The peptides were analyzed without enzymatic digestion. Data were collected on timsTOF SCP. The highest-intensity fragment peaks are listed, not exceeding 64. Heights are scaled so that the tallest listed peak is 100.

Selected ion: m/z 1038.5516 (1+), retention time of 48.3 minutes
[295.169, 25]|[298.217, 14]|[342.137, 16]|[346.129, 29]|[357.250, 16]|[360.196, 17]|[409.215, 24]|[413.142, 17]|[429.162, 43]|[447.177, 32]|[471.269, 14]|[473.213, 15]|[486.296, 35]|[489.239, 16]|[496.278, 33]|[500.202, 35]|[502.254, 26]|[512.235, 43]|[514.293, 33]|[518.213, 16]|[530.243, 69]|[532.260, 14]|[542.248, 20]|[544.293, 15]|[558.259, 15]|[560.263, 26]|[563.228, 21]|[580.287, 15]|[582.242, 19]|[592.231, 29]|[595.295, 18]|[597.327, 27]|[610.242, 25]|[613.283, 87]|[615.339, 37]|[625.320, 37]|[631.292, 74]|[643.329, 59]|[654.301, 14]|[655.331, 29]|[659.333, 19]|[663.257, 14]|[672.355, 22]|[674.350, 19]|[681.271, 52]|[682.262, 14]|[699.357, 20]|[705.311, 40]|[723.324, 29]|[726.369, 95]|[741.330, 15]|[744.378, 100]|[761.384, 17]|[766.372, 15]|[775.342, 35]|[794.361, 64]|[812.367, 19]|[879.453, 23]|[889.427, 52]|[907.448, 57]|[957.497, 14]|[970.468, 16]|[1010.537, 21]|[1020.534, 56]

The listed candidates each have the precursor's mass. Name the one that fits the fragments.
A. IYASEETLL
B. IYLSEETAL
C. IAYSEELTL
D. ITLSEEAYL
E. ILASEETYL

E
Counting the matched b and y ions gives 2 for A, 1 for B, 1 for C, 4 for D and 9 for E.

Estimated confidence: 0.99
Peaks accounted for: {"b7": 744.378, "b7-H2O": 726.369, "y7-H2O": 794.361, "b6": 643.329, "b8": 907.448, "parent-H2O": 1020.534, "b8-H2O": 889.427, "a6": 615.339, "b6-H2O": 625.320, "a5": 486.296, "b5-H2O": 496.278, "b5": 514.293, "int. SEET": 447.177, "int. SEE": 346.129, "y6-H2O": 723.324, "y2": 295.169, "a8": 879.453, "y7": 812.367, "y6": 741.330, "y5": 654.301, "b3": 298.217}